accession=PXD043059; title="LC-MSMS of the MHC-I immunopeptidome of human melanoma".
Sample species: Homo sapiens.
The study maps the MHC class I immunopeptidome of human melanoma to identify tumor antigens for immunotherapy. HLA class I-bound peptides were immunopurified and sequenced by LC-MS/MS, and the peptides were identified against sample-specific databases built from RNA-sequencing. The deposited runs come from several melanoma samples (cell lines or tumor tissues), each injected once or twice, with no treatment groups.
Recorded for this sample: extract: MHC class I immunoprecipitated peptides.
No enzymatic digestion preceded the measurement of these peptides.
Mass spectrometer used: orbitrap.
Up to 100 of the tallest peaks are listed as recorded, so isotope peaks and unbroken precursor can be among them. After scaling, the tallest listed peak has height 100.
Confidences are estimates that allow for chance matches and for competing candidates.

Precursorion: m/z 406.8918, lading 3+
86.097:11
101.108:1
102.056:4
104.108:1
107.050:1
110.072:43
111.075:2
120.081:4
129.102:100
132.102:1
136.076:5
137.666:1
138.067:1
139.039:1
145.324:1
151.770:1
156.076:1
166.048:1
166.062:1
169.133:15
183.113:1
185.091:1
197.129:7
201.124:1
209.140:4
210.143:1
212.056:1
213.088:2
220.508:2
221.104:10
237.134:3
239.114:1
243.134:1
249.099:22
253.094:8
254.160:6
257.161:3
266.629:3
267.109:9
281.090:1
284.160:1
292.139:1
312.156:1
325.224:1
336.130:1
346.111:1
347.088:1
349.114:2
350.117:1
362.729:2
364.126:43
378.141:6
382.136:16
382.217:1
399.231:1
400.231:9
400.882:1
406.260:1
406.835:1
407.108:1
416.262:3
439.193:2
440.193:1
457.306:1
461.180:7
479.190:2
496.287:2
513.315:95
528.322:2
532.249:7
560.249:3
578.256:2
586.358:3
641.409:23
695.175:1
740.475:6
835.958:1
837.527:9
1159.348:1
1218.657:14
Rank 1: EHDPVKPRQL (99%)
Chemical formula: C53H87N17O16
Intensity explained: 65%
Bonds covered: 7 of 9
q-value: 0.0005
Protein match: DNA polymerase eta (POLH, Q9Y253)
Location: 306-315
Stretches of unproven order: E1-H2, R8-Q9
Explained peaks:
132.102	y1 +L
416.262	y3 +RQ
513.315	y4 +P
257.161	y4 2+
641.409	y5 +K
740.475	y6 +V
837.527	y7 +P
267.109	b2 +EH
382.136	b3 +D
479.190	b4 +P
578.256	b5 +V
243.134	y2-NH3
399.231	y3-NH3
496.287	y4-NH3
249.099	b2-H2O
364.126	b3-H2O
461.180	b4-H2O
560.249	b5-H2O
102.056	a1
239.114	a2
1218.657	precursor
169.133	internal PV-CO
185.091	internal DP-CO
197.129	internal PV
213.088	internal DP
253.094	internal HD
254.160	internal PR
312.156	internal DPV
325.224	internal PVK
86.097	imm. L/I
101.108	imm. K
110.072	imm. H
111.075	imm. H iso1